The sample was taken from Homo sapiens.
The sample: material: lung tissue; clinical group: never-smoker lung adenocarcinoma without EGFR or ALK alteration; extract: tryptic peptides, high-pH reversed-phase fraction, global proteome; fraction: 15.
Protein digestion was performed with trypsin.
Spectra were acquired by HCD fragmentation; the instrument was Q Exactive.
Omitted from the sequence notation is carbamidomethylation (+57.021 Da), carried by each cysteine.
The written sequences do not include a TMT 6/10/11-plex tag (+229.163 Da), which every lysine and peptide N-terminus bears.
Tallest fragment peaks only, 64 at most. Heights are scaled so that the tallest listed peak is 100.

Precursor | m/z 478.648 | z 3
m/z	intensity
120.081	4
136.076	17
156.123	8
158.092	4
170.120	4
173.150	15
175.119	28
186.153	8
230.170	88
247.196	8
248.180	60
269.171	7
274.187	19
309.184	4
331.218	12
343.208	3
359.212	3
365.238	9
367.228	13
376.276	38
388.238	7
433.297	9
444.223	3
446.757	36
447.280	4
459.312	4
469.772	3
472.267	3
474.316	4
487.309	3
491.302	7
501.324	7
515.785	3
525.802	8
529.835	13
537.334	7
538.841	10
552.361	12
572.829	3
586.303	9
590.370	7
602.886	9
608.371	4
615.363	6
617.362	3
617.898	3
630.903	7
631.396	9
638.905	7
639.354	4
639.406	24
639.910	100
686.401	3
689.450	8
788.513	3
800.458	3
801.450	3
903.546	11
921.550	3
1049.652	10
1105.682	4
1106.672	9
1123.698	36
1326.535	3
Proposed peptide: TGVKVDK
Probability: 90%
Modified residues: only the fixed ones; Calculated monoisotopic mass: 1432.9222 Da; Intensity explained: 25%; Source protein: Rho GDP-dissociation inhibitor 2 (ARHGDIB, P52566); Species: Homo sapiens; Residues whose order the peaks leave open: none
Fragment ions:
120.081	4	unknown
136.076	17	unknown
156.123	8	unknown
158.092	4	unknown
170.120	4	unknown
173.150	15	unknown
175.119	28	unknown
186.153	8	unknown
230.170	88	whole tag
247.196	8	unknown
248.180	60	unknown
269.171	7	unknown
274.187	19	unknown
309.184	4	unknown
331.218	12	b1
343.208	3	unknown
359.212	3	unknown
365.238	9	unknown
367.228	13	unknown
376.276	38	y1
388.238	7	b2
433.297	9	unknown
444.223	3	unknown
446.757	36	unknown
447.280	4	unknown
459.312	4	a3
469.772	3	unknown
472.267	3	unknown
474.316	4	y4++
487.309	3	b3
491.302	7	y2
501.324	7	unknown
515.785	3	unknown
525.802	8	unknown
529.835	13	b6++
537.334	7	unknown
538.841	10	unknown
552.361	12	y6++
572.829	3	unknown
586.303	9	unknown
590.370	7	y3
602.886	9	unknown
608.371	4	unknown
615.363	6	unknown
617.362	3	unknown
617.898	3	unknown
630.903	7	unknown
631.396	9	unknown
638.905	7	unknown
639.354	4	unknown
639.406	24	unknown
639.910	100	unknown
686.401	3	unknown
689.450	8	unknown
788.513	3	unknown
800.458	3	unknown
801.450	3	unknown
903.546	11	unknown
921.550	3	unknown
1049.652	10	unknown
1105.682	4	unknown
1106.672	9	unknown
1123.698	36	unknown
1326.535	3	unknown